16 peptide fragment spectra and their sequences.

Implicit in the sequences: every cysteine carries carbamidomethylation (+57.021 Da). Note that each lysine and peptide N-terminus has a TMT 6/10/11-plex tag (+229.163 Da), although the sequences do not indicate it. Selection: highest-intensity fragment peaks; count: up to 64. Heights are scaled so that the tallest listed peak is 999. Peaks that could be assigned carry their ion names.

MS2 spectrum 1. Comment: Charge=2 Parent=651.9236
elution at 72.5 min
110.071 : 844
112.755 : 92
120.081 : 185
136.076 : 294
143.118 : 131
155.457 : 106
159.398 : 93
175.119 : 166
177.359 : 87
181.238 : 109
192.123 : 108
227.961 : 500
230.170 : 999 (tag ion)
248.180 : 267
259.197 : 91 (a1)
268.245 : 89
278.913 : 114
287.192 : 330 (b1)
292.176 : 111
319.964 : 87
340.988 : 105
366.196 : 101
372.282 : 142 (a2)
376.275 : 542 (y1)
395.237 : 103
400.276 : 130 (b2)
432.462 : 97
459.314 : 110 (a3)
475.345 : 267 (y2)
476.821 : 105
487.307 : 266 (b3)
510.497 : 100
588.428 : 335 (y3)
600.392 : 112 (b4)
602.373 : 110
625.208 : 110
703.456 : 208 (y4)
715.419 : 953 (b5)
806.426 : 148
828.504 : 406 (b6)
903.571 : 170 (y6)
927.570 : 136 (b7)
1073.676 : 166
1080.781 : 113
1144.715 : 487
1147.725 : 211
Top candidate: GISLDLVK
ID confidence: very strong, 99%
Formula: C54[13C]8H109N11[15N]2O16
Monoisotopic mass: 1301.8324 Da
Precursor mass error: +0.2 ppm

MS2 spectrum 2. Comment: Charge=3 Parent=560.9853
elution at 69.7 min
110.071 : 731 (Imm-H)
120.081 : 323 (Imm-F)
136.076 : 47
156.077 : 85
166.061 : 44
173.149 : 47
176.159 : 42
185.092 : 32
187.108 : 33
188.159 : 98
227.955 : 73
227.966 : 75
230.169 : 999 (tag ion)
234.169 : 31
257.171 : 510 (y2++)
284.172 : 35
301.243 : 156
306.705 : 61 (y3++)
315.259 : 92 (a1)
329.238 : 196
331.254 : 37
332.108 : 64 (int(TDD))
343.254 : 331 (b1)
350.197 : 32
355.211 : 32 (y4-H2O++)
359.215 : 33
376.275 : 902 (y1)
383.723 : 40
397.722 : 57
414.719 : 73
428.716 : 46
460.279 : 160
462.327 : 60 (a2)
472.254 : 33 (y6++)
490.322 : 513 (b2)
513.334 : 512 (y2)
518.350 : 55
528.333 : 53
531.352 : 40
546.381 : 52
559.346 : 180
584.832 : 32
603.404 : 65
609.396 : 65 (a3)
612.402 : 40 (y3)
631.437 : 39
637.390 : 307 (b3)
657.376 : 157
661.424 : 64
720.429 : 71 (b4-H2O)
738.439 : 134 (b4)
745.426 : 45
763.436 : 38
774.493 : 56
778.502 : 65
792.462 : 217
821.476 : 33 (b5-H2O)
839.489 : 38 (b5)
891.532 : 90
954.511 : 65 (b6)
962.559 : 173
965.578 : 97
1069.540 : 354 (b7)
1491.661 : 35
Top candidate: IFFTTDDVHK
ID confidence: very strong, 99%
Formula: C73[13C]8H123N15[15N]2O21
Monoisotopic mass: 1679.9289 Da
Precursor mass error: +3.1 ppm

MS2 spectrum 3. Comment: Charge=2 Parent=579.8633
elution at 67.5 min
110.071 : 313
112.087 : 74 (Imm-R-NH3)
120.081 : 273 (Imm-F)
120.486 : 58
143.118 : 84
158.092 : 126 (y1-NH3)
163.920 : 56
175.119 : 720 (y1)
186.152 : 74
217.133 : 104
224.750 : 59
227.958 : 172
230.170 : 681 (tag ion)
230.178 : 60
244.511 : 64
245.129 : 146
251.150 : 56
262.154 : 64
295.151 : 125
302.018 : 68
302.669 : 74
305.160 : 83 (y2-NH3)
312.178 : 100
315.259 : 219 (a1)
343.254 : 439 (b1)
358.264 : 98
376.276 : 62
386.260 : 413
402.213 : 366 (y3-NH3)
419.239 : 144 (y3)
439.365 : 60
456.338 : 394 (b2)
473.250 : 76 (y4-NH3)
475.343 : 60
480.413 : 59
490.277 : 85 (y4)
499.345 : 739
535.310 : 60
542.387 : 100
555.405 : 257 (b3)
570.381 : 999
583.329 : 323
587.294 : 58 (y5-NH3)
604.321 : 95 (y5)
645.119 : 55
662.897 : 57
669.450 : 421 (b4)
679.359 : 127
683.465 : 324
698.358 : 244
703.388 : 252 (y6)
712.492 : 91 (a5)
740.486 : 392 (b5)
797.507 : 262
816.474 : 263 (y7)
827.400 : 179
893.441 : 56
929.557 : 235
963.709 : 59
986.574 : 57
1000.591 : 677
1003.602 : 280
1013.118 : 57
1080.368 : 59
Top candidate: LIVNAPFR
ID confidence: very strong, 99%
Formula: C52[13C]4H92N13[15N]O12
Monoisotopic mass: 1157.7124 Da
Precursor mass error: -0.3 ppm

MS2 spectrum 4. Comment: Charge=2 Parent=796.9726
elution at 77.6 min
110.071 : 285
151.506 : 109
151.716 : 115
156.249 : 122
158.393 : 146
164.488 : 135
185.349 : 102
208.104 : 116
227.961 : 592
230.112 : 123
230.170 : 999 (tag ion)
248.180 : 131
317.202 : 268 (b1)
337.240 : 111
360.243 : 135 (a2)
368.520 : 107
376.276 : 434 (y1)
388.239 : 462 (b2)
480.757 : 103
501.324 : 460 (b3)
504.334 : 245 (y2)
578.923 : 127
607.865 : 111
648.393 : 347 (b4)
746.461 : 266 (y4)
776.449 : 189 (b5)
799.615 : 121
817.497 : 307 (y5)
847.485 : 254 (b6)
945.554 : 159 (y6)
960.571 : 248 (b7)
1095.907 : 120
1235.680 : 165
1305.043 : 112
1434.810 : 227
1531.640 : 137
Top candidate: SALFQALEQK
ID confidence: very strong, 99%
Formula: C67[13C]8H123N15[15N]2O20
Monoisotopic mass: 1591.9339 Da
Precursor mass error: -2.1 ppm

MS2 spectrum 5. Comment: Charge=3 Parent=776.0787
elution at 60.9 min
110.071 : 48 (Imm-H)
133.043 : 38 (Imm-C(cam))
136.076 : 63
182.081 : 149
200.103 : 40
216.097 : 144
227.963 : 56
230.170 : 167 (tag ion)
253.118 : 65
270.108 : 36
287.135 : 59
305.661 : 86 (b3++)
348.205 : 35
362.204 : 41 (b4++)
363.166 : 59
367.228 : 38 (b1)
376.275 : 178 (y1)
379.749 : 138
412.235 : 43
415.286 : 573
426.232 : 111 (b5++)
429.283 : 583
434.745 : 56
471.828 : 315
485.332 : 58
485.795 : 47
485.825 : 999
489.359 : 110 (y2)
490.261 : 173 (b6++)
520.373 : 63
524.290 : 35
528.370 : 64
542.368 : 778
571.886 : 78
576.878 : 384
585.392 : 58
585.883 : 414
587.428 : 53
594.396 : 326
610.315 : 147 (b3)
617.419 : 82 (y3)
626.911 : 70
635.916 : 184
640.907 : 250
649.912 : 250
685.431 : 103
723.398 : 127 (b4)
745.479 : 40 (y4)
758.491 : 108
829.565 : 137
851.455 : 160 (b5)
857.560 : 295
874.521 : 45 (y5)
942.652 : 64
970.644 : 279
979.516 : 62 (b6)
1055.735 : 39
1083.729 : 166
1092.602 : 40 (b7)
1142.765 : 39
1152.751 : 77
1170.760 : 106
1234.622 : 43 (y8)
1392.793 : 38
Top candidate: HQDLQQLCAEEQQLK
ID confidence: very strong, 99%
Formula: C93[13C]8H166N26[15N]2O32S
Monoisotopic mass: 2325.2153 Da
Precursor mass error: -0.4 ppm

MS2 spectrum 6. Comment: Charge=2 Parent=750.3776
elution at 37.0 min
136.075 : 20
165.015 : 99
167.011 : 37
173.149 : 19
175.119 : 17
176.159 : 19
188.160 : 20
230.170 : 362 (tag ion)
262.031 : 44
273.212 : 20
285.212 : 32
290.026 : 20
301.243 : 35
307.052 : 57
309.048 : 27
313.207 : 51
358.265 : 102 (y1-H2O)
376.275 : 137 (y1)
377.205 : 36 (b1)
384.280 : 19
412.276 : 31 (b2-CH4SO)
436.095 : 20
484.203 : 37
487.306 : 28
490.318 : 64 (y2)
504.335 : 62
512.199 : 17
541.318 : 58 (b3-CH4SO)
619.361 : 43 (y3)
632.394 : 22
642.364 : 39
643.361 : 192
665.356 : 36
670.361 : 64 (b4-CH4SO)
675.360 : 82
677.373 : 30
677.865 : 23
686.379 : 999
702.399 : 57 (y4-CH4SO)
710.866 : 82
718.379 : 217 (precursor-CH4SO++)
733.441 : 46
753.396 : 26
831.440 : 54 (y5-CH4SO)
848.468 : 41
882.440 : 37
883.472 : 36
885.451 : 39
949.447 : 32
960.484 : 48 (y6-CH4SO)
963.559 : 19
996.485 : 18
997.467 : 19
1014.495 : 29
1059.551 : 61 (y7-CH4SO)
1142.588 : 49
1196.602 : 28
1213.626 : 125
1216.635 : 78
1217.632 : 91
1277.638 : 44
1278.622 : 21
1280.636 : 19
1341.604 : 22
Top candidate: M(+15.99)VEEM(+15.99)ENK
ID confidence: strong, 90%
Formula: C56[13C]8H108N12[15N]2O22S2
Monoisotopic mass: 1498.7413 Da
Precursor mass error: -0.4 ppm

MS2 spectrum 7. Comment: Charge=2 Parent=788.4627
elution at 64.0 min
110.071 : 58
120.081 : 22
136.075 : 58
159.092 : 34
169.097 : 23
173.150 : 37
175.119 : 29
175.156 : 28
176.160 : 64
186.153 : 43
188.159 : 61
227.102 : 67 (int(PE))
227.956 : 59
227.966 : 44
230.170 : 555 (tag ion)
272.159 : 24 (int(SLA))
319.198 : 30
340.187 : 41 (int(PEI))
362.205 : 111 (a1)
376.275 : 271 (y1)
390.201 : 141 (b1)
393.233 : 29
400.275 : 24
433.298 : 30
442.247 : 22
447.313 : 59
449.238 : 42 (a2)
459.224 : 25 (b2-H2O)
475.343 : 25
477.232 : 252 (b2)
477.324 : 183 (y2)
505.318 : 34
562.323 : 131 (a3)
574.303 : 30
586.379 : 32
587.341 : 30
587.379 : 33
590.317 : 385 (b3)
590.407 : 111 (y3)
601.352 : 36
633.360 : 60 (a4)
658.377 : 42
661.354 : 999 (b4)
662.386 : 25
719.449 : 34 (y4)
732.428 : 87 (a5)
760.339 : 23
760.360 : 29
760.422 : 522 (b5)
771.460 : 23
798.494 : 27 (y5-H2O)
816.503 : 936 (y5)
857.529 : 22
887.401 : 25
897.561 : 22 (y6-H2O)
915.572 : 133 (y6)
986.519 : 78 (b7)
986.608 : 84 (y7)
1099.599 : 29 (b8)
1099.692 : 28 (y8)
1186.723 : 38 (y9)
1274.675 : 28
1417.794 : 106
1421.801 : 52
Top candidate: CSLAVPEITK
ID confidence: very strong, 99%
Formula: C64[13C]8H124N14[15N]2O20S
Monoisotopic mass: 1574.9108 Da
Precursor mass error: +0.1 ppm

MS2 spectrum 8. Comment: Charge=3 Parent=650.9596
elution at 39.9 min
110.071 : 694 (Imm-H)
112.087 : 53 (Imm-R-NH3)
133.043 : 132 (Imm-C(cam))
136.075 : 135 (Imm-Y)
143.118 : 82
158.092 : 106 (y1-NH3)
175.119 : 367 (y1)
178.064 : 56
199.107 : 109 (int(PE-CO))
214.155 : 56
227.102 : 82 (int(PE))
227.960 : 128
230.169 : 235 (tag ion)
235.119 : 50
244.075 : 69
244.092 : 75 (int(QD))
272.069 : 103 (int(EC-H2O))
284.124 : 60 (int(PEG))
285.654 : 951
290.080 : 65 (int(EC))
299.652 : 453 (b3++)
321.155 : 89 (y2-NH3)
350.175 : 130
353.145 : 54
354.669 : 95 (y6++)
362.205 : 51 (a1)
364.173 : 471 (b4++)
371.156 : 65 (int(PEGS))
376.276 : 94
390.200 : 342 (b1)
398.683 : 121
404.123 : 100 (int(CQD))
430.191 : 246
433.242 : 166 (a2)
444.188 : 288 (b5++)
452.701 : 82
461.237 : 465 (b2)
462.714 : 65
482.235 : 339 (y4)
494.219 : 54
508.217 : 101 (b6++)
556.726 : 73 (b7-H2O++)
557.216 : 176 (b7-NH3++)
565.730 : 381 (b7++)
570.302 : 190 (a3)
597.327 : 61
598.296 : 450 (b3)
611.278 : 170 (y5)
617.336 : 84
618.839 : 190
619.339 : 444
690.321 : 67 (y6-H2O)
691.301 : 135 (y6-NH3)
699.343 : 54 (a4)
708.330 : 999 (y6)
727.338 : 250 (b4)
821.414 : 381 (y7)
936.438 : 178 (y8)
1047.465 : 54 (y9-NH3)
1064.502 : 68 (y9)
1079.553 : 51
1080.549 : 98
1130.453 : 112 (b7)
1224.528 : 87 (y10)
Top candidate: CAHECQDLPEGSYR
ID confidence: very strong, 99%
Formula: C77[13C]4H124N23[15N]O28S2
Monoisotopic mass: 1949.8563 Da
Precursor mass error: +0.4 ppm

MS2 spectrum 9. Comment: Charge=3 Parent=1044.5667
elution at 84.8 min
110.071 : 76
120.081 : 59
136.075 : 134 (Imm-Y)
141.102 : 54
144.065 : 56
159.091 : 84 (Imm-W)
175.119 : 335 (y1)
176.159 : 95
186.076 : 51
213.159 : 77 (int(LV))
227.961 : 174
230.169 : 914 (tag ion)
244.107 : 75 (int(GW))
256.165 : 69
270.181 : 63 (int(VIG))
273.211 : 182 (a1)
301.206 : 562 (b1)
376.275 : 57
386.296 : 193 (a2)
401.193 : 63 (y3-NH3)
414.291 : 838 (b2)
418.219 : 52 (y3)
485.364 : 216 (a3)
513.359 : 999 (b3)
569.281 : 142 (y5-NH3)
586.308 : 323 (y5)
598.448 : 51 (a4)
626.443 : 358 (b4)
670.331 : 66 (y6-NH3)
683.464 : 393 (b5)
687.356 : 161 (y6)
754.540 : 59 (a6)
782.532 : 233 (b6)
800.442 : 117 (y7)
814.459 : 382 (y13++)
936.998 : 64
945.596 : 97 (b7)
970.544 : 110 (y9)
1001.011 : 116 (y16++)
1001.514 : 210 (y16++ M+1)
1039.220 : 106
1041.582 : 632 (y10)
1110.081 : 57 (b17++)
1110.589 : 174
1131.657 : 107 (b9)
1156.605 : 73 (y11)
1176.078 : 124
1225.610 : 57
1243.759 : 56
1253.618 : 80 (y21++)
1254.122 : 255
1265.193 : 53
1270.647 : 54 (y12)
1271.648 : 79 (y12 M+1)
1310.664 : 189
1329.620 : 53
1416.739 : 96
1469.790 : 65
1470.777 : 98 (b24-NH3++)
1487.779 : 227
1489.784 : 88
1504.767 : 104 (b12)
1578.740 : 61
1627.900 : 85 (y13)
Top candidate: ALVIGVYADEEDKNDAGILTPAGWR
ID confidence: very strong, 99%
Formula: C135[13C]8H225N33[15N]2O43
Monoisotopic mass: 3130.6705 Da
Precursor mass error: +2.5 ppm

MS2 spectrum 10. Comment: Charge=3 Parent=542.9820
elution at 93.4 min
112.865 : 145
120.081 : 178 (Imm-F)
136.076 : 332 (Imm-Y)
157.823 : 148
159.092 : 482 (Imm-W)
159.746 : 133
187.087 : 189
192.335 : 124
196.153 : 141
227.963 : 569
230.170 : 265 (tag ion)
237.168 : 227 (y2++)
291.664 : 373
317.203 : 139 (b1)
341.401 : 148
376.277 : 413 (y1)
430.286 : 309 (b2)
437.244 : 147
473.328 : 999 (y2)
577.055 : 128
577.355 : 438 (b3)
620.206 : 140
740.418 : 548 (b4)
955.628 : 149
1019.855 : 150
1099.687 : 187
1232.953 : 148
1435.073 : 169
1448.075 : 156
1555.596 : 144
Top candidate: SIFYWIDPK
ID confidence: very strong, 99%
Formula: C75[13C]8H121N13[15N]2O18
Monoisotopic mass: 1625.9223 Da
Precursor mass error: +1.1 ppm

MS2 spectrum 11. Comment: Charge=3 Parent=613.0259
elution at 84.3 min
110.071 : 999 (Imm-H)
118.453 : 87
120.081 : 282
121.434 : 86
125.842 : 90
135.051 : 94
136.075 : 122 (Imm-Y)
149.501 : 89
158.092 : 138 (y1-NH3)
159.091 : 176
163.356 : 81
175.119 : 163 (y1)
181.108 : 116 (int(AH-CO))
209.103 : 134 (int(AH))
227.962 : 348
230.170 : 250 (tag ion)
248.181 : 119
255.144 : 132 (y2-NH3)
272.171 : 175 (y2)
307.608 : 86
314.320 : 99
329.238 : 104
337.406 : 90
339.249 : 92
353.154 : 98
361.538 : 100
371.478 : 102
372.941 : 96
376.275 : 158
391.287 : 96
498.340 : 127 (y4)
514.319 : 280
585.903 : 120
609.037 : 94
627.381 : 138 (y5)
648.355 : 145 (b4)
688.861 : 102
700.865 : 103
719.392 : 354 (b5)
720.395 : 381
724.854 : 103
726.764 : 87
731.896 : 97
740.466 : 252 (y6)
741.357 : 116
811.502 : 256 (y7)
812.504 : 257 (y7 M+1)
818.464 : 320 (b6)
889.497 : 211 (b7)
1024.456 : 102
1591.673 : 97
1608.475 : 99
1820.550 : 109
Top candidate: GPYTAVAHALEIIPR
ID confidence: strong, 90%
Formula: C82[13C]4H138N21[15N]O22
Monoisotopic mass: 1836.0461 Da
Precursor mass error: +5.3 ppm

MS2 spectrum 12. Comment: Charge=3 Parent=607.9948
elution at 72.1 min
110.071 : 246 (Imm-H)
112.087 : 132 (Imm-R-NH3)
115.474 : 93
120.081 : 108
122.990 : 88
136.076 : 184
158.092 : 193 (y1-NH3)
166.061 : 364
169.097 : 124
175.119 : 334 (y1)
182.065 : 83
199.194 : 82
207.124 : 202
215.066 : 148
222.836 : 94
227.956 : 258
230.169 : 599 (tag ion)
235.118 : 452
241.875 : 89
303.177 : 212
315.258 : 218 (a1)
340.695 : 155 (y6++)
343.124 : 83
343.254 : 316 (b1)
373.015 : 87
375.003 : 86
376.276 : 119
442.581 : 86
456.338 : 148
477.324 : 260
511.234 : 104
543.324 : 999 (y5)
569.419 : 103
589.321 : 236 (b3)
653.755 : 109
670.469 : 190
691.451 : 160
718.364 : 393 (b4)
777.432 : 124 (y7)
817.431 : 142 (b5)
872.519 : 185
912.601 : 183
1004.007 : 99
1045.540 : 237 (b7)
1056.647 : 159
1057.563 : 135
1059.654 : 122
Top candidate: LMDEVLDPHPALSR
ID confidence: very strong, 99%
Formula: C77[13C]4H133N20[15N]O24S
Monoisotopic mass: 1820.9658 Da
Precursor mass error: -1.7 ppm

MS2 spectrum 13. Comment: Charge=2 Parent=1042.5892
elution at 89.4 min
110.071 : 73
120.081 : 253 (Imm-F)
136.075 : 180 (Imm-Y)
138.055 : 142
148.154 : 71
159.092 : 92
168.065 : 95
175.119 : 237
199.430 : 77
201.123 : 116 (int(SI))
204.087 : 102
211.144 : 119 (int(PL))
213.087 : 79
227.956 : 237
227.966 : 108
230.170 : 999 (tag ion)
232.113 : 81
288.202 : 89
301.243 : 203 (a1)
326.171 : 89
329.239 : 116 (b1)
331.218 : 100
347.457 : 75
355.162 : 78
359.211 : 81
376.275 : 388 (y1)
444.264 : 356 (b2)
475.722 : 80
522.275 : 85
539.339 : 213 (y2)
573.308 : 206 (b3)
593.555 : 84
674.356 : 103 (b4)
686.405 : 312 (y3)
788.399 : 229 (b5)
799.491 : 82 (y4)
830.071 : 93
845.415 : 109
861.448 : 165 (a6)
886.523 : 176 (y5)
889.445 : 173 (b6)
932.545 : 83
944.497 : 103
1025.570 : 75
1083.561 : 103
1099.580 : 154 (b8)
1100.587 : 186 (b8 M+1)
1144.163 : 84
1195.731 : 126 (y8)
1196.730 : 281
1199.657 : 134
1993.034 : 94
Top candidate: VDETNTPLVSIFYK
ID confidence: very strong, 99%
Formula: C91[13C]8H156N18[15N]2O28
Monoisotopic mass: 2083.1607 Da
Precursor mass error: +1.5 ppm

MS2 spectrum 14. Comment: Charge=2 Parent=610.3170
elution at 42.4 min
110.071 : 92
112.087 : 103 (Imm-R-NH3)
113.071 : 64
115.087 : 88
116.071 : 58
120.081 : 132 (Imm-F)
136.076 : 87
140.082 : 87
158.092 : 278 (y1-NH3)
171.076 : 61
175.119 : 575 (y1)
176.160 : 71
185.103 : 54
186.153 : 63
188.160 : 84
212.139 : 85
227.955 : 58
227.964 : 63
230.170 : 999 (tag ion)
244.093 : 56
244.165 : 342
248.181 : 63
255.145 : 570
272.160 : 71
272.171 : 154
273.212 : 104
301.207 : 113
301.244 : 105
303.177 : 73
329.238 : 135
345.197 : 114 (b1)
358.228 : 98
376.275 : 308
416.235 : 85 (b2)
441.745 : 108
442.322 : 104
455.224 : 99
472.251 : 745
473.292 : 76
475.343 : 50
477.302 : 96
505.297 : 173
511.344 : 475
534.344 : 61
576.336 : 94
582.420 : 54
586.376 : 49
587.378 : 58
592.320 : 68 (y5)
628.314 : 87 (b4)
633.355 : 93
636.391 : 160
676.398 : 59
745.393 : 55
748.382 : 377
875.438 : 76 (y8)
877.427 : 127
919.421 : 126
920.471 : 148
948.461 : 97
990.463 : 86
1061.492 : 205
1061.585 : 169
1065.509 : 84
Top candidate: DAPDFQAAR
ID confidence: strong, 90%
Formula: C50[13C]4H83N14[15N]O17
Monoisotopic mass: 1218.6196 Da
Precursor mass error: -0.1 ppm

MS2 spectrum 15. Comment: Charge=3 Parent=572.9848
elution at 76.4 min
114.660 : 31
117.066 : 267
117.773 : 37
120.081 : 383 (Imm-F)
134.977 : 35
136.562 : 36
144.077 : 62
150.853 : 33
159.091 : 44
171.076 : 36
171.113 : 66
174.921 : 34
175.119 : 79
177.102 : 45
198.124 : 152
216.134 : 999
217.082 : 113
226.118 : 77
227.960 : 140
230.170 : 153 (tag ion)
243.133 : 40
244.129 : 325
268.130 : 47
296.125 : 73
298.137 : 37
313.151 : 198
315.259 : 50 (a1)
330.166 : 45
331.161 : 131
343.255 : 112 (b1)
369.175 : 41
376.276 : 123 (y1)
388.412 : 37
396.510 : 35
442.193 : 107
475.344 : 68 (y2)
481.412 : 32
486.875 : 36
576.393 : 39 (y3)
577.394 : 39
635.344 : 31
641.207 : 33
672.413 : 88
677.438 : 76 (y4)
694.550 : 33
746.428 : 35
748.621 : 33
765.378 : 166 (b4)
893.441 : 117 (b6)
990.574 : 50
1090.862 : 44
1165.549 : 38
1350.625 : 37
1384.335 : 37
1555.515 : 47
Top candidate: IFCDAGFTTVK
ID confidence: very strong, 99%
Formula: C73[13C]8H127N15[15N]2O21S
Monoisotopic mass: 1715.9322 Da
Precursor mass error: +0.2 ppm

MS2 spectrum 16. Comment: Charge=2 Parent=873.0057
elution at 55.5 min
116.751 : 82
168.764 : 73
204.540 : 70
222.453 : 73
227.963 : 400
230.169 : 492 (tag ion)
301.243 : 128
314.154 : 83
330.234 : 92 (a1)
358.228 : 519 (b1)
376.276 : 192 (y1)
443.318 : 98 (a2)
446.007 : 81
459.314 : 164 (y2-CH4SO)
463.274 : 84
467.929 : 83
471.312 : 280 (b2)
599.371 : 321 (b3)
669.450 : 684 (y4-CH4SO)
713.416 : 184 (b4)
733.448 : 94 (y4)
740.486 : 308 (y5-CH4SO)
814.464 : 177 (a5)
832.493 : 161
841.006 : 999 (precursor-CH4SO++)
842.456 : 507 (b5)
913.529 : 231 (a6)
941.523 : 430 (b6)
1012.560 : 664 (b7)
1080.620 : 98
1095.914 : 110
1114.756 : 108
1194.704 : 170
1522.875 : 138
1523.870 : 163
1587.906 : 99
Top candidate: QLQNEVAPIM(+15.99)K
ID confidence: very strong, 99%
Formula: C71[13C]8H135N17[15N]2O22S
Monoisotopic mass: 1743.9959 Da
Precursor mass error: +0.6 ppm

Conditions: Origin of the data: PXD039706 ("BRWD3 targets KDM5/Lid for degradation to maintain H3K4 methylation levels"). Source species: Drosophila melanogaster. Conditions of this sample: material: embryos; time: 18-24 h after egg laying; extract: anti-HA immunoprecipitation; mixed conditions: BRWD3-HA IP and Oregon-R control IP, 3 replicates each. Enzyme: trypsin. The fragmentation method was HCD, and the measurements were made on Orbitrap Fusion.